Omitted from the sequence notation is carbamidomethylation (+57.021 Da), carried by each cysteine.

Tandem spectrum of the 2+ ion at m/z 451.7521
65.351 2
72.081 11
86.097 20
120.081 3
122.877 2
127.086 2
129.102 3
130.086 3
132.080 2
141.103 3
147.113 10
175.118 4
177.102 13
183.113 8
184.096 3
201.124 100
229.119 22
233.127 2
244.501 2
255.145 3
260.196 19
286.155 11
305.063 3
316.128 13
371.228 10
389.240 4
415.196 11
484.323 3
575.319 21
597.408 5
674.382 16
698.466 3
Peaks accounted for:
| m/z | ion |
|---|---|
| 72.081 | immonium V |
| 86.097 | immonium L/I |
| 129.102 | y1-H2O |
| 130.086 | y1-NH3 |
| 147.113 | y1 |
| 201.124 | a2 |
| 229.119 | b2 |
| 260.196 | y2 |
| 286.155 | internal VW |
| 316.128 | internal WE |
| 371.228 | y3-H2O |
| 389.240 | y3 |
| 415.196 | internal VWE |
| 575.319 | y4 |
| 674.382 | y5 |
Candidate peptides:
#1 DLVWEIK 99%
Error: -1.4 ppm
Explained intensity: 82%
Neutral mass: 901.490 Da
Residues whose order the peaks leave open: D1-L2

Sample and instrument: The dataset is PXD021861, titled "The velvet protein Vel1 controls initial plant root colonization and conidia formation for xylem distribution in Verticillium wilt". The sample under study is from Verticillium dahliae JR2. Sample details: strain: JR2; material: mycelium; medium: potato dextrose medium; time: 72 h growth; extract: GFP-Trap affinity pull-down. Protein cleavage by trypsin. For these measurements the instrument was Q Exactive HF. Multiply charged fragments may be listed at their singly charged m/z, since the data were charge-deconvoluted.